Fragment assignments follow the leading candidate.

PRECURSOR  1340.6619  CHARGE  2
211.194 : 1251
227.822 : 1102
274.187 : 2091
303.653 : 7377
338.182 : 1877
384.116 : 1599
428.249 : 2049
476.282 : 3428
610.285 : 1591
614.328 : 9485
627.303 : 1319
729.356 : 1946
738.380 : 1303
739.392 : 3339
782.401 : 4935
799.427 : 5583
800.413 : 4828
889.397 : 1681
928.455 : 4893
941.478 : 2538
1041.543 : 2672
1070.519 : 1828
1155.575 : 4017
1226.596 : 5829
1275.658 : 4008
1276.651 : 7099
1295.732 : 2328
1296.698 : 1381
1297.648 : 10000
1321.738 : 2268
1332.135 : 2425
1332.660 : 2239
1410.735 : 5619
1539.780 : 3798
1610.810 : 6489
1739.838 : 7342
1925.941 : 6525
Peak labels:
y11+ 1297.648
y4+ 614.328
y15+ 1739.838
y16+ 1925.941
y14+ 1610.810
y10+ 1226.596
y12+ 1410.735
y7+ 928.455
y9+ 1155.575
y13+ 1539.780
y8+ 1041.543
b8+ 941.478
parent-NH3++ 1332.135
y5+ 729.356
y2+ 338.182
b9+ 1070.519
b6-NH3+ 610.285
b6+ 627.303
b7-NH3+ 738.380
Proposed peptide: LLNNGDKWEAEIAANIQADYLYR - 90%
Formula: C120H182N32O38
Error: -7.5 ppm
Matched intensity: 58%
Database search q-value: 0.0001
Protein: NADH dehydrogenase [ubiquinone] iron-sulfur protein 8, mitochondrial (NDUFS8, O00217)
Protein positions: 188-210
Taxon: Homo sapiens
Order not shown by the fragments: L1-D6, Q17-A18, Y20-L21, Y22-R23

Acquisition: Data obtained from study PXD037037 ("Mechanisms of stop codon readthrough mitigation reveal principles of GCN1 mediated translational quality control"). The study's record names Caenorhabditis elegans and Homo sapiens. Proteins were digested with trypsin. Acquisition details: instrument Q Exactive HF, fragmentation HCD.